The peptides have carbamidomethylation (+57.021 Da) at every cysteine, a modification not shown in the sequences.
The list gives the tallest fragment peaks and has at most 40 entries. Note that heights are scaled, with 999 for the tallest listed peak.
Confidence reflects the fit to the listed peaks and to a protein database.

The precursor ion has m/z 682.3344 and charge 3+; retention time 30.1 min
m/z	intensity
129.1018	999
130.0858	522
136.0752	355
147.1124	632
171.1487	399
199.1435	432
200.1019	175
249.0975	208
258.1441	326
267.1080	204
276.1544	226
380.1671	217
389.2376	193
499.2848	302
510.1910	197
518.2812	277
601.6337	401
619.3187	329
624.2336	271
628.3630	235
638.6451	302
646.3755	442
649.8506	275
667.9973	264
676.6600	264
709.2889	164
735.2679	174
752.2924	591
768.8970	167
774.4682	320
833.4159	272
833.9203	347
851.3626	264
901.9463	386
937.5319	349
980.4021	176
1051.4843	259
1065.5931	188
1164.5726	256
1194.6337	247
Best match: [Carbamyl]-AQHEDQVEQYKKELEK, probability 0.99
Modifications: carbamylation on the N-terminus
Calculated mass: 2043.9861 Da
Mass error: -2.3 ppm
Backbone bonds with an ion: 14 of 15
Protein match: Prelamin-A/C (LMNA, P02545)
Location: 250-265
Taxon: Homo sapiens
Observed mass: 2043.981 Da
Order taken from the database: A1-Q2
Peak assignments:
y1-H2O+	129.1018
y1-NH3+	130.0858
immonium Y	136.0752
y1+	147.1124
HE-H2O internal	249.0975
y2-H2O+	258.1441
HE internal	267.1080
y2+	276.1544
b3+	380.1671
y3+	389.2376
QHED internal	510.1910
y4+	518.2812
y14+++	601.6337
b5+	624.2336
y5-H2O+	628.3630
y5+	646.3755
precursor-NH3+++	676.6600
b6-NH3+	735.2679
b6+	752.2924
y12++	768.8970
y6+	774.4682
y13++	833.4159
y13++ iso1	833.9203
b7+	851.3626
y14++	901.9463
y7+	937.5319
b8+	980.4021
y8+	1065.5931
y9+	1194.6337

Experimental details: Origin (species): Homo sapiens. Sample conditions: clinical group: histologically normal; time: fetal; material: testis; extract: basic reversed-phase peptide fractionation; method: basic reversed-phase fractionation, LTQ Orbitrap Elite; fraction: 08. For digestion, trypsin was used. The peptide ions were fragmented by HCD.